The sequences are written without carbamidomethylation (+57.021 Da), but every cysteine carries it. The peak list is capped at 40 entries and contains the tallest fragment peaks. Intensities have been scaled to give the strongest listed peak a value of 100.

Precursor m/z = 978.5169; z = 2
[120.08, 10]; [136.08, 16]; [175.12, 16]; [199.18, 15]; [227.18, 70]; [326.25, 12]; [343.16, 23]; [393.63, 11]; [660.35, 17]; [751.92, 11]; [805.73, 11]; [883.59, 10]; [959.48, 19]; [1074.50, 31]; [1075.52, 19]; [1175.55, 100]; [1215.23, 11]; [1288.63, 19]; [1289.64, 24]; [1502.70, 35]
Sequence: LLVQDVLTDAVEEVEQR (confident)
Formula: C84H142N22O31 | Calculated mass: 1955.0211 Da | Bond coverage: 8 of 16 | Protein: Intraflagellar transport protein 80 (Tb10.61.1560, Q388A9) | Location: 329-345 | Species: Trypanosoma brucei | Observed mass: 1955.019 Da
Annotated peaks: 175.12 = y1; 959.48 = y8; 1074.50 = y9; 1175.55 = y10; 1288.63 = y11; 1502.70 = y13; 227.18 = b2; 326.25 = b3; 199.18 = a2; 343.16 = internal VQD

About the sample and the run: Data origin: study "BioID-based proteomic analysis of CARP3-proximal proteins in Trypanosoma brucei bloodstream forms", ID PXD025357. Taxon: Trypanosoma brucei. The sample: material: cells; time: bloodstream form. The digest was prepared with trypsin. Note that the instrument was Q Exactive. The software merged each recognised isotope cluster into one peak at charge 1.